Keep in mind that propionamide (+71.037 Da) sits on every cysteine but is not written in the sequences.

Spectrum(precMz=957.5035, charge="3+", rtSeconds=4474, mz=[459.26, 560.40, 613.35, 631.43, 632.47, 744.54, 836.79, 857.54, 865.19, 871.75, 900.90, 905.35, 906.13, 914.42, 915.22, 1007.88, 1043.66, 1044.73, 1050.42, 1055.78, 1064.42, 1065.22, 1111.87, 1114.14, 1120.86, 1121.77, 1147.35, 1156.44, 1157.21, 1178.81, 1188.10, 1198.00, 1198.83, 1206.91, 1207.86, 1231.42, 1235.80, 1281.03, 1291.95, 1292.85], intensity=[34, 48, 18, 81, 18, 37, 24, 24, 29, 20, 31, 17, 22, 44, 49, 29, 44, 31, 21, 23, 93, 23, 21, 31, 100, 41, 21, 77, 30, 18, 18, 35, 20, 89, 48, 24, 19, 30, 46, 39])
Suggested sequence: KGILADDPFQTIDQEGVGELIATGINR [very likely]
Precursor error: +2.3 ppm; Cleavages seen: 9 of 26
Assigned peaks: y4 at 459.26 | y5 at 560.40 | y6-H2O at 613.35 | y6 at 631.43 | y6 M+1 at 632.47 | y7 at 744.54 | b15++ at 836.79 | y8 at 857.54 | b16++ at 865.19 | b17++ at 914.42 | b19++ at 1007.88 | y10 at 1043.66 | y10 M+1 at 1044.73 | b20++ at 1064.42 | b21-H2O++ at 1111.87 | b21++ at 1120.86 | b22-H2O++ at 1147.35 | b22++ at 1156.44 | b23++ at 1206.91 | b25++ at 1291.95

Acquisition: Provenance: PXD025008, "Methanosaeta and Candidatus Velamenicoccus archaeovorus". The protease used was trypsin. MS2 spectra: CID, acquired on LTQ Orbitrap Velos. Fragments were measured at unit resolution, so match them within 0.5 m/z.